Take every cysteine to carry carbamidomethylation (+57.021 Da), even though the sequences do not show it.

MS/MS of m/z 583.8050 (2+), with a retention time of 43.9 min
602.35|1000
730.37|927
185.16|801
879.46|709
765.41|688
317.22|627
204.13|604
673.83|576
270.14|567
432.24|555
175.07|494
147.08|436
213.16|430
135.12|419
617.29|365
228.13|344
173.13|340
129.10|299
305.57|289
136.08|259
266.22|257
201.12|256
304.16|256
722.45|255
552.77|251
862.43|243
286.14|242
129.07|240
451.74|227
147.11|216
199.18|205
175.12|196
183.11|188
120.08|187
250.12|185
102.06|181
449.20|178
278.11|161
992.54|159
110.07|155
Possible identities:
#1 SSLNYGIDLGK (99%)
Formula: C51H83N13O18 | Precursor error: -2.1 ppm | Backbone bonds with an ion: 8 of 10 | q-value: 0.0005 | Protein: Collagen triple helix repeat-containing protein 1 (Cthrc1, Q9D1D6) | Location: 114-124 | Protein's organism: Mus musculus | Cleavage: one end was not made by the enzyme | Order not fixed by the main ion series: G6-I7
What each peak is:
  147.11 y1
  204.13 y2
  317.22 y3
  432.24 y4
  602.35 y6
  765.41 y7
  879.46 y8
  992.54 y9
  175.07 b2
  129.10 y1-H2O
  862.43 y8-NH3
  270.14 b3-H2O
  147.08 a2
  173.13 internal-SL-CO
  183.11 internal-SL-H2O
  201.12 internal-SL
  228.13 internal-LN
  250.12 internal-NY-CO
  278.11 internal-NY
  286.14 internal-GID
  449.20 internal-YGID
  136.08 imm Y

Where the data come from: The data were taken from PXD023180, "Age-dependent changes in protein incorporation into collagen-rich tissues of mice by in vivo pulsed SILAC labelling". The sample under study is from Mus musculus. Recorded for this sample: treatment: pulsed SILAC heavy lysine diet. Enzyme: trypsin. Tandem mass spectra were obtained by HCD.